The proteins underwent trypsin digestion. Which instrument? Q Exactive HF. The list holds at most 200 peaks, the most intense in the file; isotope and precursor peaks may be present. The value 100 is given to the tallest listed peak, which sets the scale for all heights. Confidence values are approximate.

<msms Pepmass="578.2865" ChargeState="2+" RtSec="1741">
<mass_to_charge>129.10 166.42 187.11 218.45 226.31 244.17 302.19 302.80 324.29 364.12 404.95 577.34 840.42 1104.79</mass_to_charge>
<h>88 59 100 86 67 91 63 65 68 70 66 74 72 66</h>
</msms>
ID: KEANAAAPSEPA
Certainty: weak
Neutral mass: 1154.558 Da
Marked peaks: 187.11 y2 | 840.42 b9